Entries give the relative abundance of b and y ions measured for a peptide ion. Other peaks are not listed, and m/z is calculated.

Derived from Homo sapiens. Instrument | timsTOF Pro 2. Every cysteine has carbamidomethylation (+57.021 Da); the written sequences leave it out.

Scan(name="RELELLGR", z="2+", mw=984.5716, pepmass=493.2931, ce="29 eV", mz=[286.1510, 345.2245, 458.3085, 528.2776, 587.3511, 641.3617, 700.4352, 754.4457, 811.4672, 829.4778], intensity=[54, 48, 36, 60, 54, 70, 77, 46, 16, 100], annotation=["b2", "y3", "y4", "b4", "y5", "b5", "y6", "b6", "b7", "y7"])

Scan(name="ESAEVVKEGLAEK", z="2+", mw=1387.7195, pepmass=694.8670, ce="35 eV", mz=[288.1190, 516.2300, 615.2985, 646.3406, 872.4360, 873.5040, 1101.6150, 1113.5786, 1242.6212, 1259.6842], intensity=[58, 100, 17, 45, 6, 55, 55, 30, 12, 30], annotation=["b3", "b5", "b6", "y6", "b8", "y8", "y10", "b11", "b12", "y12"])

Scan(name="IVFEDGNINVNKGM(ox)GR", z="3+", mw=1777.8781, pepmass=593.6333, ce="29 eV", mz=[213.1598, 360.2282, 436.1973, 446.2269, 489.2708, 502.7689, 559.7904, 564.2922, 588.3011, 645.8146, 678.3351, 710.3359, 774.3798, 775.3621, 777.4036, 783.8701, 802.8905, 833.4043, 888.4462, 891.4465, 1004.5306], intensity=[14, 4, 7, 20, 11, 11, 8, 11, 2, 27, 5, 28, 4, 15, 11, 100, 10, 28, 8, 9, 8], annotation=["b2", "b3", "y4", "y8++", "b4", "y9++", "y10++", "y5", "y11++", "y12++", "y6", "y13++", "b14++", "b7", "y7", "y14++", "b15++", "y15++", "b8", "y8", "y9"])

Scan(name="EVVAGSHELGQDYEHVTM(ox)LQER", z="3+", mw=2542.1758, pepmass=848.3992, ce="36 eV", mz=[229.1183, 328.1867, 399.2238, 515.2609, 545.3042, 611.7886, 680.3362, 693.3203, 793.3873, 809.3788, 811.3674, 826.3710, 867.9094, 892.4557, 922.4629, 932.4307, 1029.5146, 1072.9869, 1108.5055, 1158.0397, 1158.5571, 1222.5698], intensity=[26, 44, 58, 55, 57, 54, 56, 49, 74, 56, 50, 58, 59, 45, 81, 82, 69, 53, 100, 76, 33, 23], annotation=["b2", "b3", "b4", "y8++", "y4", "b12++", "b7", "b13++", "y6", "b8", "y13++", "b15++", "y14++", "y7", "b9", "y15++", "y8", "y18++", "y19++", "y20++", "y9", "b12"])